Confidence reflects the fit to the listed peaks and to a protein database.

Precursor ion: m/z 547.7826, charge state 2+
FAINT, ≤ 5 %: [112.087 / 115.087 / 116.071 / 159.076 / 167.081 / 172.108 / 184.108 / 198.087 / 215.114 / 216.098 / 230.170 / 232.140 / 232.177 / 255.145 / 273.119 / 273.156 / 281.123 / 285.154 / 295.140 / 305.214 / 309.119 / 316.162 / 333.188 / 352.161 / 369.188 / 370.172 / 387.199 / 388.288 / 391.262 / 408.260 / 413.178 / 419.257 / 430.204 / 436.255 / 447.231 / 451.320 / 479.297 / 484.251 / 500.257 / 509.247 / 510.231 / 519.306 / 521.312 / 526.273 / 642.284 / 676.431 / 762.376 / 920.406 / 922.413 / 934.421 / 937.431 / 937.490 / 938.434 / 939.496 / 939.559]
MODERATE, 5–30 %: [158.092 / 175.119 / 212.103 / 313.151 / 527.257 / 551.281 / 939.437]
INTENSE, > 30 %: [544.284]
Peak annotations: 175.119 -> y1 | 232.140 -> y2 | 333.188 -> y3 | 447.231 -> y4 | 544.284 -> y5 | 436.255 -> b1 | 551.281 -> b2 | 762.376 -> b4 | 158.092 -> y1-NH3 | 215.114 -> y2-NH3 | 316.162 -> y3-NH3 | 430.204 -> y4-NH3 | 526.273 -> y5-H2O | 527.257 -> y5-NH3 | 642.284 -> y6-NH3 | 408.260 -> a1 | 159.076 -> int(TG) | 184.108 -> int(PN-CO) | 198.087 -> int(NT-H2O) | 212.103 -> int(PN) | 216.098 -> int(NT) | 273.119 -> int(NTG) | 295.140 -> int(PNT-H2O) | 313.151 -> int(PNT) | 370.172 -> int(PNTG) | 112.087 -> imm. R-NH3 | 305.214 -> intact tag
Match: (+304.21)-MDPNTGR
Assignment confidence: firm
Other possibilities: none found
Molecular formula: C38[13C]7H76N12[15N]2O15S | Intensity explained: 73% | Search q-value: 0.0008 | From protein: Heterogeneous nuclear ribonucleoprotein A/B (Hnrnpab, Q99020) | Precursor neutral mass: 1093.551 Da

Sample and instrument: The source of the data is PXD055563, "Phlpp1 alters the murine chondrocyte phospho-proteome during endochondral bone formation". Organism: Mus musculus. Conditions of this sample: material: chondrocytes; extract: total protein (unenriched); fraction: 08. Proteolysis was carried out with trypsin. Analysis was carried out on Orbitrap Fusion Lumos.